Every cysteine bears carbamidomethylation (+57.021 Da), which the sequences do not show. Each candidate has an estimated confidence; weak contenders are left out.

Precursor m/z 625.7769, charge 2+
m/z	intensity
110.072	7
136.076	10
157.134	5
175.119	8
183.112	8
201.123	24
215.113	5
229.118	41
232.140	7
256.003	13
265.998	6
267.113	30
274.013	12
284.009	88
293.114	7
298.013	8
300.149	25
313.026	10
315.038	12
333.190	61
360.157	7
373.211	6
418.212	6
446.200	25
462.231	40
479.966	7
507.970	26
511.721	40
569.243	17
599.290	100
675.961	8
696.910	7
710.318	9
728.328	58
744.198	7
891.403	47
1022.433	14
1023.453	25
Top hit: LDMYEHETGR
P(correct): 99%
Alternatives: none found
Theoretical neutral mass: 1249.5397 Da | Precursor mass error: -0.4 ppm | Cleavages seen: 9 of 9 | From protein: Deoxyhypusine hydroxylase (DOHH, Q9BU89) | Location: 277-286 | Neutral mass: 1249.539 Da | Order taken from the database: none
Annotation: y5 at 599.290, y3 at 333.190, y6 at 728.328, y7 at 891.403, b2 at 229.118, y8++ at 511.721, y4 at 462.231, y5++ at 300.149, y7++ at 446.200, a2 at 201.123, y9++ at 569.243, y8 at 1022.433, imm. Y at 136.076, y6-H2O at 710.318, y1 at 175.119, y2 at 232.140, YE internal at 293.114, imm. H at 110.072, b3 at 360.157, y2-NH3 at 215.113

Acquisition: Source species: Homo sapiens. Fragmentation technique: HCD.